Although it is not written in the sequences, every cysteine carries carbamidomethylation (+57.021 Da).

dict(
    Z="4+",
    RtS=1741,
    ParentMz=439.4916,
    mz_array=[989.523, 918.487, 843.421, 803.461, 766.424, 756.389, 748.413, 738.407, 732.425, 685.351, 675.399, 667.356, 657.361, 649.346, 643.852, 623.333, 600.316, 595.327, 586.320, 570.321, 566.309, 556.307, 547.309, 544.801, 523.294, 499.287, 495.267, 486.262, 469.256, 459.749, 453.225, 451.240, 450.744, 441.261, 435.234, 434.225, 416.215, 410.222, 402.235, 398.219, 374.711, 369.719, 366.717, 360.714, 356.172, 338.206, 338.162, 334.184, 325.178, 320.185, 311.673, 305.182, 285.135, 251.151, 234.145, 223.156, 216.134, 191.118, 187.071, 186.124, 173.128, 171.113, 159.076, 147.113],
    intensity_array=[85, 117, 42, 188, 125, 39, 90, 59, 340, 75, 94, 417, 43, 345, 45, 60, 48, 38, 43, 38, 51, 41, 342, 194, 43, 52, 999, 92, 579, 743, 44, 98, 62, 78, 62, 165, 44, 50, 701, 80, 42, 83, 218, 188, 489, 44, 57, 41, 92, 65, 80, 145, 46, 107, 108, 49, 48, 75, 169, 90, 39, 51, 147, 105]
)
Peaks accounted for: 147.113: y(1) | 159.076: internal AS | 171.113: internal VA | 186.124: internal GK | 187.071: internal AD | 191.118: a(2) | 216.134: y(2)-H2O | 223.156: internal HL-CO | 234.145: y(2) | 251.151: internal HL | 285.135: internal FH | 305.182: y(3) | 325.178: b(6)-H2O^2+ | 334.184: b(6)^2+ | 338.162: b(3)-H2O | 338.206: y(6)^2+ | 356.172: b(3) | 366.717: y(7)^2+ | 374.711: b(7)-H2O^2+ | 398.219: internal FHL | 402.235: y(8)^2+ | 416.215: y(4)-H2O | 434.225: y(4) | 435.234: p-NH3^4+ | 441.261: a(4) | 450.744: y(9)-H2O^2+ | 459.749: y(9)^2+ | 469.256: b(4) | 486.262: y(10)-H2O^2+ | 495.267: y(10)^2+ | 544.801: y(11)^2+ | 547.309: y(5) | 566.309: b(5) | 586.320: y(12)-H2O^2+ | 595.327: y(12)^2+ | 643.852: y(13)^2+ | 649.346: b(6)-H2O | 667.356: b(6) | 675.399: y(6) | 732.425: y(7) | 748.413: b(7)-H2O | 766.424: b(7) | 803.461: y(8) | 918.487: y(9) | 989.523: y(10)
First choice: AFHLPTVADAGKIEASK
Reliability: confident
Other contenders: none
Elemental formula: C79H127N21O24
Monoisotopic mass: 1753.9363 Da
Explained intensity: 87%
Cleavages seen: 14 of 16
Protein: Uncharacterized protein (FEAC_09450, A0A0D8FVC6)
Observed mass: 1753.937 Da

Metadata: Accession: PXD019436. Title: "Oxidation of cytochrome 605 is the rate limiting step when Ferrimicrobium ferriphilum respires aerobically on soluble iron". The sample originates from Ferrimicrobium acidiphilum DSM 19497. Cells lysed in 1% SDS with sonication, reduced with TCEP, alkylated with iodoacetamide, chloroform-methanol precipitated, trypsin digested, SepPak cleaned, basic reverse phase fractionated into 12 fractions; nano C18 LC on Orbitrap Fusion, DDA HCD. Experimental condition: run type: fraction series; strain: DSM 19497; material: cells; fraction: basic reverse phase fraction 11. Digestion: trypsin. Mass spectrometer Orbitrap Fusion, fragmentation HCD.